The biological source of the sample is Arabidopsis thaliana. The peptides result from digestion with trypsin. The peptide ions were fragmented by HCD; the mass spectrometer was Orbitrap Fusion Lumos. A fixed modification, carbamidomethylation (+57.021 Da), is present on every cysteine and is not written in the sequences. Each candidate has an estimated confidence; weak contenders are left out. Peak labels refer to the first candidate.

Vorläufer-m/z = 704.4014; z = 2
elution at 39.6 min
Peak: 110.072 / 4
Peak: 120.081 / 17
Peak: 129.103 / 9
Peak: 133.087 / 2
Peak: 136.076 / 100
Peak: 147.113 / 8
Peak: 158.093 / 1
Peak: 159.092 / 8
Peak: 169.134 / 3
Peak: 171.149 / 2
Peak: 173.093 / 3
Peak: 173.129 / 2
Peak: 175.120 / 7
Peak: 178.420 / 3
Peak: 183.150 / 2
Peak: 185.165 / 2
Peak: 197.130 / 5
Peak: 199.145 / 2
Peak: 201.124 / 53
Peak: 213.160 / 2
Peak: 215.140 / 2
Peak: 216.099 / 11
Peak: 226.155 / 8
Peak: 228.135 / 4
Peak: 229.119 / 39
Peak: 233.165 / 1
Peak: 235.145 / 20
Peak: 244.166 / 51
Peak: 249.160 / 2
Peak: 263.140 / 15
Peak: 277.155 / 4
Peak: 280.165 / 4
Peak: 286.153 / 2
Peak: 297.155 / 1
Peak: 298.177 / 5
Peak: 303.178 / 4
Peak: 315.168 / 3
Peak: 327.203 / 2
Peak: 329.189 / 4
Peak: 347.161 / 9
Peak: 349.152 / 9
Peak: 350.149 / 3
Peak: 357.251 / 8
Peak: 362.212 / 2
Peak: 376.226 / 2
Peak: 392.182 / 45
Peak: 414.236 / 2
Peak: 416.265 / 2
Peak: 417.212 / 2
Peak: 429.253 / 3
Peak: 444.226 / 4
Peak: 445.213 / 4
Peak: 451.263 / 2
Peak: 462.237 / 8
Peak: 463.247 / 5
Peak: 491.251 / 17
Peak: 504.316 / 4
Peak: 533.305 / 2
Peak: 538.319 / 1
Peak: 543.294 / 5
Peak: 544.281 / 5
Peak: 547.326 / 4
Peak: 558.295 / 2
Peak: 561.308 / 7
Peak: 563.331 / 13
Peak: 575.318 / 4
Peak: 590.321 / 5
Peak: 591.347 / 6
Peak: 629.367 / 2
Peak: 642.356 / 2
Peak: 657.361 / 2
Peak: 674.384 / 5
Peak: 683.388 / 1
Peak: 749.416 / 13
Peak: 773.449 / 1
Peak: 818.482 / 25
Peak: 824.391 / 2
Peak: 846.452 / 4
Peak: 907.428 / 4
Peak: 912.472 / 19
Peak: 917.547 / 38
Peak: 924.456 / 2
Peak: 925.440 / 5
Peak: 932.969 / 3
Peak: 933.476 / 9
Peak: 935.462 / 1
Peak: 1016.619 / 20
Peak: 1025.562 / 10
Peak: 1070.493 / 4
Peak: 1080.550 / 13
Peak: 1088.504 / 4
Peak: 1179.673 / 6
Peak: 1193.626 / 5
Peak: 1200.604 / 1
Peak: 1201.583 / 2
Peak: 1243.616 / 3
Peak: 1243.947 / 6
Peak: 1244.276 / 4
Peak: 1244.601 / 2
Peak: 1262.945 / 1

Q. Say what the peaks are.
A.
y1+ +K 147.113
y2+ +P 244.166
y3+ +L 357.251
y4+ +F 504.316
y5+ +S 591.347
y7+ +LN 818.482
y8+ +V 917.547
y9+ +V 1016.619
y10+ +Y 1179.673
b2+ +DL 229.119
b3+ +Y 392.182
b4+ +V 491.251
b5+ +V 590.321
y1-H2O+ 129.103
y2-H2O+ 226.155
a2+ 201.124
internal-VV-CO 171.149
internal-VL-CO 185.165
internal-VV 199.145
internal-VL 213.160
internal-LN 228.135
internal-YV-CO 235.145
internal-LY-CO 249.160
internal-YV 263.140
internal-LY 277.155
internal-LNS-H2O 297.155
internal-LNS 315.168
internal-VLN 327.203
internal-NSF 349.152
internal-LYV 376.226
internal-VLNS 414.236
internal-LNSF 462.237
imm. F 120.081
imm. Y 136.076

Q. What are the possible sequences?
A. DLYVVLNSFLPK [99%]

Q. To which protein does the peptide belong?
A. Pre-rRNA-processing ESF1-like protein (At3g01160, Q9MAC6), residues 216 to 227; the same sequence is also encoded elsewhere (other genes: 4).

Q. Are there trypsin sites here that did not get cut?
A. Zero.

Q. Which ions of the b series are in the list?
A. b2, b3, b4 and b5.

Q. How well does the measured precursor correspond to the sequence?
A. The error is +5.2 ppm relative to the theoretical m/z of 704.3978.